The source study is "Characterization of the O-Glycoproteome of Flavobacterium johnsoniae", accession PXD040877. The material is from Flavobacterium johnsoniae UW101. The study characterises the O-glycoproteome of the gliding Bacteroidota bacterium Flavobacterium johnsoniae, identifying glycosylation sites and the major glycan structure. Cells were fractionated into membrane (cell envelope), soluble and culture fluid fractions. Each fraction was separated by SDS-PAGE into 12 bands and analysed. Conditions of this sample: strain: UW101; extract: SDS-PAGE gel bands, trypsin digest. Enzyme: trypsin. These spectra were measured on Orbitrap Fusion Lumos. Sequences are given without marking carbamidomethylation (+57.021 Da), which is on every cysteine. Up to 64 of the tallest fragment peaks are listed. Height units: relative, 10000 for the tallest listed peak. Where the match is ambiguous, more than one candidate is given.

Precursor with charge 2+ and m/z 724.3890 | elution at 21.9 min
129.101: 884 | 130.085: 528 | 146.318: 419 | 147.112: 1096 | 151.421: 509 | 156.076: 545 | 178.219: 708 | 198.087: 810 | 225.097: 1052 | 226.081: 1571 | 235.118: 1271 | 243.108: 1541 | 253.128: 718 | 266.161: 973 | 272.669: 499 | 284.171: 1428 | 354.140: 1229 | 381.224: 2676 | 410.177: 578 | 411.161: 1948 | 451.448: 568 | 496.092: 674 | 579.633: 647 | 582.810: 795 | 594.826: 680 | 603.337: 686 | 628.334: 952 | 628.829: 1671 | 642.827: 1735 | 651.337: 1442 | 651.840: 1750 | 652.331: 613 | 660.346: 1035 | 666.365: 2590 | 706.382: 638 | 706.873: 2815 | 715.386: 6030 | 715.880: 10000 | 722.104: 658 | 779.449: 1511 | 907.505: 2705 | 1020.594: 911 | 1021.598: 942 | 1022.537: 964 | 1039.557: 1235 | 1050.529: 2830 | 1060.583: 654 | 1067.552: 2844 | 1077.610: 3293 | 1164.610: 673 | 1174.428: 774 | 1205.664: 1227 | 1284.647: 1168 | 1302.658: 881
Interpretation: QNQGLQIREPHK (very strong)
PTMs: none; Formula: C61H102N22O19; Theoretical neutral mass: 1446.7692 Da; Mass error: -3.9 ppm; Share of listed intensity explained: 79%; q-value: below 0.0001; Protein's organism: Flavobacterium johnsoniae
Matched peaks: y1 147.112; y2 284.171; y3 381.224; y5 666.365; y6 779.449; y7 907.505; y8 1020.594; y9 1077.610; y10 1205.664; y10^2 603.337; b2 243.108; b9 1067.552; b10 1164.610; b10^2 582.810; b11^2 651.337; y1-18 129.101; y1-17 130.085; y2-18 266.161; y9-17 1060.583; y10-17^2 594.826; y11-17^2 651.840; b2-18 225.097; b2-17 226.081; b3-17 354.140; b4-18 410.177; b4-17 411.161; b9-17 1050.529; b11-17 1284.647; b11-17^2 642.827; a9 1039.557; p-18^2 715.386; p-17^2 715.880; int(PH) 235.118; y8 13C 1021.598